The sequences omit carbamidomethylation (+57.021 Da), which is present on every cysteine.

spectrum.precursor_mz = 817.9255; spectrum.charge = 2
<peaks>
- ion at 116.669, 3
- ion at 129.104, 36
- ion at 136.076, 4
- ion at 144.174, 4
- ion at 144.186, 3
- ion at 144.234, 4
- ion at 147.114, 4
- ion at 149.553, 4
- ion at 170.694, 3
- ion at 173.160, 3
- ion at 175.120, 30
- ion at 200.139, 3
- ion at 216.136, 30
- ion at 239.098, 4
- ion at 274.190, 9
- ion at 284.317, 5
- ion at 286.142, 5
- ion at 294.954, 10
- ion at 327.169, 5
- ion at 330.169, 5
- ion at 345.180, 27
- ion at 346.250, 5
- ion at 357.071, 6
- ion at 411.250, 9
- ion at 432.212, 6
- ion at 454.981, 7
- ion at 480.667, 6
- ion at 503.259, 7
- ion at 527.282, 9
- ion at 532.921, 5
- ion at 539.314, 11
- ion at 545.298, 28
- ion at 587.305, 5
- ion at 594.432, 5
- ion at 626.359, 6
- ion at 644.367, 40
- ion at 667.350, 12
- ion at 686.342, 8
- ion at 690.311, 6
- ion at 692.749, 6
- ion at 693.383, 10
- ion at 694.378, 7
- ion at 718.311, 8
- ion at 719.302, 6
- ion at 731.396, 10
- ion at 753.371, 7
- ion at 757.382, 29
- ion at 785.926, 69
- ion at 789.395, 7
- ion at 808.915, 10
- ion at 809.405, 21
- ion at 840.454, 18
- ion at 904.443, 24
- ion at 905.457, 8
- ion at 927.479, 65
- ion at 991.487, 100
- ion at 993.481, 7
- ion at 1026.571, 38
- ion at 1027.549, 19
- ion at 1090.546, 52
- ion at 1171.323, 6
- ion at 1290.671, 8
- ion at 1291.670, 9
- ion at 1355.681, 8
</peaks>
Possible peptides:
#1 SKESLVSFAM[Oxidation]QHVR (98%)
Modifications: oxidation on M10
Formula: C70H115N21O22S
Monoisotopic mass: 1633.8246 Da
Matched intensity: 62%
Bond coverage: 12 of 13
Species: Homo sapiens
Observed mass: 1633.836 Da
What each peak is: 175.120 y1, 274.190 y2, 411.250 y3, 539.314 y4, 686.342 y5, 757.382 y6, 904.443 y7, 991.487 y8, 1090.546 y9, 1290.671 y11, 216.136 b2, 345.180 b3, 432.212 b4, 545.298 b5, 644.367 b6, 731.396 b7, 693.383 y6-CH4SO, 840.454 y7-CH4SO, 327.169 b3-H2O, 527.282 b5-H2O, 626.359 b6-H2O, 785.926 p-CH4SO²⁺, 808.915 p-H2O²⁺, 809.405 p-NH3²⁺, 330.169 internal ESL, 1291.670 y11+i

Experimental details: The sample analysed here came from Homo sapiens. Digest: trypsin. Fragmentation mode: HCD.